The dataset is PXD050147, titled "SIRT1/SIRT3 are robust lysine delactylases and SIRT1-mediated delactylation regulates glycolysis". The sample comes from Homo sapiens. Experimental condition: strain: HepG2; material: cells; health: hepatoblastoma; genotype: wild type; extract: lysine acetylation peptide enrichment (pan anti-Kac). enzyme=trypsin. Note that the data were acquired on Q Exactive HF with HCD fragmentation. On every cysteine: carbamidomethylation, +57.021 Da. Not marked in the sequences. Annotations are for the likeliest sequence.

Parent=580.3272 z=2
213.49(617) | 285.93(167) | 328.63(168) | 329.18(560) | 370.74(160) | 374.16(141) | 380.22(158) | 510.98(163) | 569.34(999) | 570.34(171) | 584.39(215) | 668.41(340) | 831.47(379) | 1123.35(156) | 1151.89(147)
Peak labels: 329.18 b3 | 569.34 y5 | 668.41 y6 | 831.47 y7
Shortlist: {"TGK(+42.01)YVPPSLR": "85%"}
Molecular formula: C53H86N14O15 | Calculated monoisotopic mass: 1158.6397 Da | Precursor error: +0.1 ppm | Backbone bonds with an ion: 3 of 9 | Source protein: Eukaryotic translation initiation factor 3 subunit G (EIF3G, O75821) | Residues: 210-219 | Taxon: Homo sapiens | Measured neutral mass: 1158.640 Da | Order not fixed by the main ion series: T1-K3, P6-R10